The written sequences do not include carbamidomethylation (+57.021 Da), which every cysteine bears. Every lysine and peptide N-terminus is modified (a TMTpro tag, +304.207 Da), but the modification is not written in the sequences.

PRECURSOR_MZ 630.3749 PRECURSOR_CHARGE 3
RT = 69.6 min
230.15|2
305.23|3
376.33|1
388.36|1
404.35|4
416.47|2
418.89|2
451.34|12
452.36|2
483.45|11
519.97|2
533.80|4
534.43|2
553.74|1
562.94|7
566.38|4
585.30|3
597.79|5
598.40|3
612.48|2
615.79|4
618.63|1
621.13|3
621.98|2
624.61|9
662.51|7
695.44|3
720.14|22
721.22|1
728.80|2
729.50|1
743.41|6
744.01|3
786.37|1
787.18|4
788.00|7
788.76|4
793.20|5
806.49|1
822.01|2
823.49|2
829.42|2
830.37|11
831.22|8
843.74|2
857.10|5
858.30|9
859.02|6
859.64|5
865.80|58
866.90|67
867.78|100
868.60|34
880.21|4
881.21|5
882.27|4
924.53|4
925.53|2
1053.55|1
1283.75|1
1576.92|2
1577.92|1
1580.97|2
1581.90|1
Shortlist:
#1 VKETQEDK (99%)
Mods: only the fixed ones
Chemical formula: C64[13C]21H144N14[15N]6O26
Monoisotopic mass: 1888.1087 Da
Explained intensity: 20%
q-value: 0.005
Protein match: Band 4.1-like protein 2 (EPB41L2, O43491)
Protein positions: 177-184
Measured neutral mass: 1888.103 Da
Residues whose order the peaks leave open: none
Identified fragments:
404.35: b(1)
451.34: y(1)
452.36: y(1) isotope
483.45: b(3)²⁺
533.80: b(4)²⁺
566.38: y(2)
597.79: b(5)²⁺
624.61: precursor-H2O³⁺
662.51: b(6)²⁺
695.44: y(3)
720.14: b(7)²⁺
743.41: y(7)²⁺
823.49: y(4)
924.53: y(5)
925.53: y(5) isotope
1053.55: y(6)

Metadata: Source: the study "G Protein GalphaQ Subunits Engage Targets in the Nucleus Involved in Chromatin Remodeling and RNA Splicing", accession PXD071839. The sample comes from Homo sapiens. Experimental condition: strain: HEK293A; material: cells; extract: streptavidin pulldown of biotinylated proteins; multiplexed conditions: Galphaq(Q209L)-TurboID, Galphaq(wild type)-TurboID, TurboID-CaaX control. Proteolysis: trypsin. Fragmentation by CID; spectra measured on Orbitrap Fusion. Fragment tolerance: 0.5 m/z.